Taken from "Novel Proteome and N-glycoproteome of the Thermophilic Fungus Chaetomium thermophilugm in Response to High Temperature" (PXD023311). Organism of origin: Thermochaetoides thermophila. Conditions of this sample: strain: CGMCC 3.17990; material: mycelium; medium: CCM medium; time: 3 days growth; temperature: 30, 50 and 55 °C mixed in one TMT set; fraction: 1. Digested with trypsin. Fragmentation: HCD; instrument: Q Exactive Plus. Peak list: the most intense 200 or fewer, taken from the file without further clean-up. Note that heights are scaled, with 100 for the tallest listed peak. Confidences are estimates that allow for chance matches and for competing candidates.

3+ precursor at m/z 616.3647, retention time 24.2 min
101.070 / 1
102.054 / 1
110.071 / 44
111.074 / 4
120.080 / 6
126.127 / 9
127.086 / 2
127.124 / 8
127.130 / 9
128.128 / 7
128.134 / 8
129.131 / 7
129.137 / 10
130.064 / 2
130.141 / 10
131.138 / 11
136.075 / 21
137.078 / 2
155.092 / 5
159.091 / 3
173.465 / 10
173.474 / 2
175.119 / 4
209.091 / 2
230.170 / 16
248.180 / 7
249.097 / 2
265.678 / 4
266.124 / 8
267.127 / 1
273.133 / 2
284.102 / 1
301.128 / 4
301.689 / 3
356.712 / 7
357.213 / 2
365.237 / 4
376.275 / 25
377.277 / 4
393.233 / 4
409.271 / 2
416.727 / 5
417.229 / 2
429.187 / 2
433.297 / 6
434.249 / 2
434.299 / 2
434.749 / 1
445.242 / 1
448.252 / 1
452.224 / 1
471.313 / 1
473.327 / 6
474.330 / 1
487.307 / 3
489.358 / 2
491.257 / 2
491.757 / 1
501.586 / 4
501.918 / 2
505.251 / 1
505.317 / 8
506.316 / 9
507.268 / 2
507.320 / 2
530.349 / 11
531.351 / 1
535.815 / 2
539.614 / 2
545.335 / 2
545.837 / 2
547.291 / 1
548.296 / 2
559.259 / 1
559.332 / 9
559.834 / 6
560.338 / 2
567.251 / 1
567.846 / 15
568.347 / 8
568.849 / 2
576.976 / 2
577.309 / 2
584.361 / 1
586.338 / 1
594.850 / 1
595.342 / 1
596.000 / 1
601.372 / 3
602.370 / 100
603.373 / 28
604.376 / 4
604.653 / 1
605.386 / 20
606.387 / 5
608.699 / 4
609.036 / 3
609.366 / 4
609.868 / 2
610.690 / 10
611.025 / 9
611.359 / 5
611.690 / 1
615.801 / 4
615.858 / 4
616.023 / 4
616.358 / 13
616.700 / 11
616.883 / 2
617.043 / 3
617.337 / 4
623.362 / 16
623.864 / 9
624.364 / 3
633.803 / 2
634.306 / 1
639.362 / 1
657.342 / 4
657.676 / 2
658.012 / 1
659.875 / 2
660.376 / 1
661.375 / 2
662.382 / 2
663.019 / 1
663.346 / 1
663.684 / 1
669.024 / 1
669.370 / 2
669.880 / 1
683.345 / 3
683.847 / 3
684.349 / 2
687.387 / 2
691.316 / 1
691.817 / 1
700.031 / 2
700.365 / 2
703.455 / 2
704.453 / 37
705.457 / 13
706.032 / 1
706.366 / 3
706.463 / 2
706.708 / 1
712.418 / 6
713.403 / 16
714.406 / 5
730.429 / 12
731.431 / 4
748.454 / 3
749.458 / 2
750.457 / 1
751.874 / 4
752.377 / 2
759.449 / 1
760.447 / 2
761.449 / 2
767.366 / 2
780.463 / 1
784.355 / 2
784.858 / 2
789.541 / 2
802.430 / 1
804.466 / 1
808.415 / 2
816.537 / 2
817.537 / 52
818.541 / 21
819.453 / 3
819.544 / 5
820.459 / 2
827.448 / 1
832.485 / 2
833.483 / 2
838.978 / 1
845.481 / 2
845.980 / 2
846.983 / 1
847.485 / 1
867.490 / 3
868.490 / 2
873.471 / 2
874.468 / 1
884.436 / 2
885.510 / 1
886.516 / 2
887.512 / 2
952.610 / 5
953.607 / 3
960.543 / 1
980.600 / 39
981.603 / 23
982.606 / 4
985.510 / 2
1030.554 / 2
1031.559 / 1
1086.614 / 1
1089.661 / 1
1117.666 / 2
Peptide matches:
- [+229.1629]-YLVVLYHQPEK[+229.1629], 0.99
PTMs: a TMT 6/10/11-plex tag on the N-terminus and a TMT 6/10/11-plex tag on K11
Calculated monoisotopic mass: 1846.0759 Da
Precursor mass error: -1.9 ppm
Source protein: RRM domain-containing protein (CTHT_0054490, G0SBR3)
Location: 80-90
Organism: Chaetomium thermophilum
Observed mass: 1846.072 Da
What each peak is: 101.07: immonium Q, 102.05: immonium E, 110.07: immonium H, 111.07: immonium H 13C, 126.13: reporter, 127.12: reporter, 127.13: reporter, 128.13: reporter, 128.13: reporter, 129.13: reporter, 129.14: reporter, 130.14: reporter, 131.14: reporter, 136.08: immonium Y, 137.08: immonium Y 13C, 230.17: cleaved tag, 266.12: int. HQ, 267.13: int. HQ 13C, 273.13: int. YH-CO, 301.13: int. YH, 301.69: y3^2, 356.71: y4-H2O^2, 357.21: y4-H2O^2 13C, 365.24: a1, 376.28: y1, 377.28: y1 13C, 393.23: b1, 429.19: int. YHQ, 434.25: y5^2, 434.75: y5^2 13C, 487.31: y2-H2O, 505.32: y2, 506.32: b2, 507.27: y6-NH3^2, 507.32: b2 13C, 559.33: b7^2, 559.83: b7^2 13C, 560.34: b7^2 13C2, 584.36: y3-H2O, 602.37: y3, 603.37: y3 13C, 604.38: y3 13C2, 605.39: b3, 606.39: b3 13C, 610.69: precursor-NH3^3, 611.03: precursor-NH3^3 13C, 611.36: precursor-NH3^3 13C2, 611.69: precursor-NH3^3 13C3, 623.36: b8^2, 623.86: b8^2 13C, 624.36: b8^2 13C2, 662.38: y9-H2O^2, 704.45: b4, 705.46: b4 13C, 706.46: b4 13C2, 712.42: y4-H2O, 713.40: y4-NH3, 714.41: y4-NH3 13C, 730.43: y4, 731.43: y4 13C, 789.54: a5, 817.54: b5, 818.54: b5 13C, 819.54: b5 13C2, 867.49: y5, 868.49: y5 13C, 952.61: a6, 953.61: a6 13C, 980.60: b6, 981.60: b6 13C, 982.61: b6 13C2, 1030.55: y6, 1031.56: y6 13C, 1089.66: a7, 1117.67: b7